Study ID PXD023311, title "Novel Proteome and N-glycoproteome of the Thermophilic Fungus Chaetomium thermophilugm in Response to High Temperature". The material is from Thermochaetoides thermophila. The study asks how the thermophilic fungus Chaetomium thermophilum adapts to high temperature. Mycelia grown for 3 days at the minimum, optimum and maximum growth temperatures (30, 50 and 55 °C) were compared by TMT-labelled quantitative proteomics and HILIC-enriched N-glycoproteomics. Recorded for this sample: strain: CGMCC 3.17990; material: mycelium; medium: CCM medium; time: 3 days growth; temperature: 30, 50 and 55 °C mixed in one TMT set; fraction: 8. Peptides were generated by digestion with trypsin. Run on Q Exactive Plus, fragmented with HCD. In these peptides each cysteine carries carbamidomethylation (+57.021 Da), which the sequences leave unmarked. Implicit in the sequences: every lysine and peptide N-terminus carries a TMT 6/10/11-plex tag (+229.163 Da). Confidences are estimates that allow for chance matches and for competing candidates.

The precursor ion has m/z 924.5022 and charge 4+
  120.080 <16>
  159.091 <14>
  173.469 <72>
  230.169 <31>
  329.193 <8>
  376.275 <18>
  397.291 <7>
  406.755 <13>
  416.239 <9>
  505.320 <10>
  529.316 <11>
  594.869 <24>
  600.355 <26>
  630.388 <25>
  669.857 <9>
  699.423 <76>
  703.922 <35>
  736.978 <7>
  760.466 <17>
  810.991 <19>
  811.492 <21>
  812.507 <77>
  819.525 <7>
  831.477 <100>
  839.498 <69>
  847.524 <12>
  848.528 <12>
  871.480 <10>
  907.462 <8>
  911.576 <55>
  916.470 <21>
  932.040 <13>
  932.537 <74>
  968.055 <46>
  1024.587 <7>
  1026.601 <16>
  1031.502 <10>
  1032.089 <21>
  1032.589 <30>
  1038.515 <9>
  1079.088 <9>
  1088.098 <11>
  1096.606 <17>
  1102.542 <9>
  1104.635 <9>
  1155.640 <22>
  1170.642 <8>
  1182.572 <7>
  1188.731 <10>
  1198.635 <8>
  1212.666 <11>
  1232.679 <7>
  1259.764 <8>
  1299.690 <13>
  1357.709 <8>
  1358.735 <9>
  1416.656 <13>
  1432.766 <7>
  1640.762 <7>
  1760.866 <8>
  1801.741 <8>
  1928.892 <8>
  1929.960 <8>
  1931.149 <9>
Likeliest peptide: EGIAVIVDEGSGFEQAWGTLFAKPGTAEK (99%)
Mods: only the fixed ones
Error: -1.8 ppm
Protein's organism: Chaetomium thermophilum
Neutral mass: 3693.980 Da
Order not shown by the fragments: E1-I3, G12-F13, P24-A27
Fragment assignments: 376.275 = y1 | 505.320 = y2 | 831.477 = y6 | 1188.731 = y7 | 594.869 = y7^2 | 1259.764 = y8 | 630.388 = y8^2 | 703.922 = y9^2 | 760.466 = y10^2 | 810.991 = y11^2 | 839.498 = y12^2 | 932.537 = y13^2 | 968.055 = y14^2 | 1032.089 = y15^2 | 1096.606 = y16^2 | 529.316 = b3 | 600.355 = b4 | 699.423 = b5 | 812.507 = b6 | 911.576 = b7 | 1026.601 = b8 | 1155.640 = b9 | 1212.666 = b10 | 1299.690 = b11 | 1432.766 = b23^2 | 1088.098 = y16-NH3^2 | 120.080 = immonium F | 159.091 = immonium W | 230.169 = intact tag | 811.492 = y11^2 M+1 | 1032.589 = y15^2 M+1